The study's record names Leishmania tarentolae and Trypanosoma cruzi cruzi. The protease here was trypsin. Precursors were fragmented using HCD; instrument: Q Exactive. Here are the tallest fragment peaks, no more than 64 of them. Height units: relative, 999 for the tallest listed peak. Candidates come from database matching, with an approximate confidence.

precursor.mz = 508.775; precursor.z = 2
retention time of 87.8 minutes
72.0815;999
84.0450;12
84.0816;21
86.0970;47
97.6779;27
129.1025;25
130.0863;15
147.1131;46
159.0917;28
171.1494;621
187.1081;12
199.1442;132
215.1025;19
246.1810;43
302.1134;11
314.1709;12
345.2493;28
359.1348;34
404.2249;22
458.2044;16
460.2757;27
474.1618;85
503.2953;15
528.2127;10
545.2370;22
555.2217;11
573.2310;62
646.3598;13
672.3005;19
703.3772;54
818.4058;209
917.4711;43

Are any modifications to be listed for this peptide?
None to report.

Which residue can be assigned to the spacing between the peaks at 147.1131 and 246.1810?
They sit 99.0679 apart, and that matches valine (V) (residue mass 99.0684).

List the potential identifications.
VVDGWDVVK (prob. 99%)

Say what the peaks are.
72.08 [Imm-V], 84.08 [Imm-K-NH3], 129.10 [y1-H2O], 130.09 [y1-NH3], 147.11 [y1], 159.09 [Imm-W], 171.15 [a2], 187.11 [internal-VD-CO], 199.14 [b2], 215.10 [internal-VD], 246.18 [y2], 302.11 [internal-WD], 314.17 [b3], 345.25 [y3], 359.13 [internal-DGW], 458.20 [internal-VDGW], 460.28 [y4], 474.16 [internal-DGWD], 646.36 [y5], 672.30 [b6], 703.38 [y6], 818.41 [y7], 917.47 [y8]

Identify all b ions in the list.
b2, b3 and b6.

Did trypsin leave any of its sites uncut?
No, none.